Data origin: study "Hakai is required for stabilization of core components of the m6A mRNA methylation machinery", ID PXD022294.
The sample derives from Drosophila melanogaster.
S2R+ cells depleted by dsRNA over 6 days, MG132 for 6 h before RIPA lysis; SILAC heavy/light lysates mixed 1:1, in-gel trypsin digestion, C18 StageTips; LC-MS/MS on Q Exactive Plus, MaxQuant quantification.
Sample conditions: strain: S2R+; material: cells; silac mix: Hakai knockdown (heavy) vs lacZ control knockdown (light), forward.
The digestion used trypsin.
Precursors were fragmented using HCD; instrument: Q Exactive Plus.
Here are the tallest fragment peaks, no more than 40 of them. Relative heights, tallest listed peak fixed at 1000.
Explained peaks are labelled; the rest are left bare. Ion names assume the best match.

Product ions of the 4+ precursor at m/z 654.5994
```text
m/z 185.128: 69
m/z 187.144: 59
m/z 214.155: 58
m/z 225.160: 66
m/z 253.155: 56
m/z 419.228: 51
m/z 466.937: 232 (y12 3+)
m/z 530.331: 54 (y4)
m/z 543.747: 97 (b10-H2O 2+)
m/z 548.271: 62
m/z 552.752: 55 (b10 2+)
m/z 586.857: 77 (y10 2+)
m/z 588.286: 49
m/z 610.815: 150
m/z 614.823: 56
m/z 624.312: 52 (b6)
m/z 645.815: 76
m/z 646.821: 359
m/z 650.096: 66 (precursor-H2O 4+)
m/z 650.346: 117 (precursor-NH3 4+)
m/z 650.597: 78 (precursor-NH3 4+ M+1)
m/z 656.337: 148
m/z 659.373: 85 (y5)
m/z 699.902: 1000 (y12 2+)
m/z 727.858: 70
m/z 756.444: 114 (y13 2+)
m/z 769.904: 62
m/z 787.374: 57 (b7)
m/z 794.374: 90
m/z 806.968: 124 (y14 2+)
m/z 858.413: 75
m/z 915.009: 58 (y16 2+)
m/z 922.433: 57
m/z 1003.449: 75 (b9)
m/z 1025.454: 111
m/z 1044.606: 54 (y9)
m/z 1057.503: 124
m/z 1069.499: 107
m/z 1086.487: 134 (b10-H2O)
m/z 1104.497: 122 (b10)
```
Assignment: SNAHLTYSETLPEKGLSKEEILR (90%)
Mods: none; Error: +3.2 ppm; Intensity explained: 58%; Bonds covered: 9 of 22; Measured neutral mass: 2614.368 Da; Stretches of unproven order: S1-T6, S8-E9, P12-E13, G15-K18, E20-R23